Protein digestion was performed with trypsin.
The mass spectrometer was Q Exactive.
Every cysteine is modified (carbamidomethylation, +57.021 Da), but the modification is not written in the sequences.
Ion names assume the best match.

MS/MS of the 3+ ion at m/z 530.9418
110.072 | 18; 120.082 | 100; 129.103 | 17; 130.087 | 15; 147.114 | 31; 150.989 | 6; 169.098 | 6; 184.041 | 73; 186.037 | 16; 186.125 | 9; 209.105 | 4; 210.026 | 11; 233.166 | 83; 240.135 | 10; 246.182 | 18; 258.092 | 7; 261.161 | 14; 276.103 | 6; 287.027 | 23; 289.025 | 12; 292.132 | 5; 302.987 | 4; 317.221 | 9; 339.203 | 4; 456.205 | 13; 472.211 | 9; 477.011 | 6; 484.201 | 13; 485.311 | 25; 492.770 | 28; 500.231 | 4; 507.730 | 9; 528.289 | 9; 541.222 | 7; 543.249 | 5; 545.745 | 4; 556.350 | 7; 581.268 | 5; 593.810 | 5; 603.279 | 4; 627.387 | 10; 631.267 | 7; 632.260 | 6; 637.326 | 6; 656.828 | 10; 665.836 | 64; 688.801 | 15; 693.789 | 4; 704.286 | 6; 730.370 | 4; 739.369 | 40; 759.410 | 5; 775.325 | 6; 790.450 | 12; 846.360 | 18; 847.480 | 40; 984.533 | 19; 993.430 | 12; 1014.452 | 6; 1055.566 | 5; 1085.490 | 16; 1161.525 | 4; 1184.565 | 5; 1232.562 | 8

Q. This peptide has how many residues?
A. 16 residues in total.

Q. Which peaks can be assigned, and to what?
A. 147.114 = y1 +K; 246.182 = y2 +V; 317.221 = y3 +A; 485.311 = y5 +PA; 556.350 = y6 +A; 627.387 = y7 +A; 790.450 = y8 +Y; 847.480 = y9 +G; 984.533 = y10 +H; 492.770 = y10++; 1055.566 = y11 +A; 528.289 = y11++; 593.810 = y12++ +M; 637.326 = y13++ +S; 665.836 = y14++ +G; 739.369 = y15++ +F; 261.161 = b2 +LF; 129.103 = y1-H2O; 130.087 = y1-NH3; 656.828 = y14-H2O++; 730.370 = y15-H2O++; 233.166 = a2; 169.098 = internal-AP; 209.105 = internal-AH; 240.135 = internal-AAP; 258.092 = internal-GSM-H2O; 276.103 = internal-GSM; 292.132 = internal-FGS; 339.203 = internal-PAAV; 110.072 = imm. H; 120.082 = imm. F

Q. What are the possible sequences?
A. LFGSMAHGYAAPAAVK, 99%

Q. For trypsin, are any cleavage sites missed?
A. There are none.